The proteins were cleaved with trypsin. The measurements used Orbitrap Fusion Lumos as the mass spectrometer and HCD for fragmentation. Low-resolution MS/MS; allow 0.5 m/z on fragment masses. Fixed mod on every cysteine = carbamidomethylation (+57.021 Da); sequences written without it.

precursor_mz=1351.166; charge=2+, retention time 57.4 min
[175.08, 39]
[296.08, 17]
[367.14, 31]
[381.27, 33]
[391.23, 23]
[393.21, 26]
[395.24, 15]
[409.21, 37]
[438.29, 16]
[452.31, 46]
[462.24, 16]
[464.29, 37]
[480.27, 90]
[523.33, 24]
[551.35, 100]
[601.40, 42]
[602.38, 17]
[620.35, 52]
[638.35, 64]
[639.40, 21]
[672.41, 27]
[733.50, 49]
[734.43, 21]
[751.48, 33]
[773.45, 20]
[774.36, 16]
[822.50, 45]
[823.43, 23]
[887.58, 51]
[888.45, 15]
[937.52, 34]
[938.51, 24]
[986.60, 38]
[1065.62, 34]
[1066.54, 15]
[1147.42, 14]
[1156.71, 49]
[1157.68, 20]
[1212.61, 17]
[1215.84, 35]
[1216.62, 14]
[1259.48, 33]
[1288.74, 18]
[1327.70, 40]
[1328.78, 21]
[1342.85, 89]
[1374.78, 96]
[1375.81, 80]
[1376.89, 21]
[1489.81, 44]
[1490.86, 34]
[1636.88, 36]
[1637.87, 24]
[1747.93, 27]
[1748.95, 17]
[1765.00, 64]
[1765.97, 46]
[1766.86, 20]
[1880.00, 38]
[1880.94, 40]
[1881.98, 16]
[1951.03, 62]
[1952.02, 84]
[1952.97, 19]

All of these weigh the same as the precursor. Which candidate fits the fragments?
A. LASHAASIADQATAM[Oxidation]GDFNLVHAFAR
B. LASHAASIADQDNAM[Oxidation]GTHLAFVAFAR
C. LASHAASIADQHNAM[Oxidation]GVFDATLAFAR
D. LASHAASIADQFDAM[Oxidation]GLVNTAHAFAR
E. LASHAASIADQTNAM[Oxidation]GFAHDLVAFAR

D, i.e. LASHAASIADQFDAM[Oxidation]GLVNTAHAFAR. Matched b and y ions: 20 for A, 18 for B, 19 for C, 28 for D and 19 for E.

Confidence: very strong
Annotation: {"b6": 551.35, "y13": 1374.78, "b5": 480.27, "y18 isotope": 1952.02, "y13 isotope": 1375.81, "b7": 638.35, "y16": 1765.00, "y18": 1951.03, "b7-H2O": 620.35, "y8": 887.58, "b8-H2O": 733.50, "y11": 1156.71, "y16 isotope": 1765.97, "a5": 452.31, "b9": 822.50, "y14": 1489.81, "y5": 601.40, "b13": 1327.70, "y17 isotope": 1880.94, "y1": 175.08, "y9": 986.60, "y17": 1880.00, "b4": 409.21, "y4": 464.29, "y15": 1636.88, "y23++": 1215.84, "b11": 1065.62, "y14 isotope": 1490.86, "b10": 937.52, "b8": 751.48, "y24++": 1259.48, "a4": 381.27, "y16-NH3": 1747.93, "y6": 672.41, "y3": 393.21, "y15 isotope": 1637.87, "b10 isotope": 938.51, "a6": 523.33, "b4-H2O": 391.23, "b9 isotope": 823.43, "b8-H2O isotope": 734.43, "b13 isotope": 1328.78, "b7 isotope": 639.40, "y11 isotope": 1157.68, "y7": 773.45, "y5 isotope": 602.38, "b12": 1212.61, "y16-NH3 isotope": 1748.95, "b5-H2O": 462.24, "b11 isotope": 1066.54, "y8 isotope": 888.45, "y22++": 1147.42}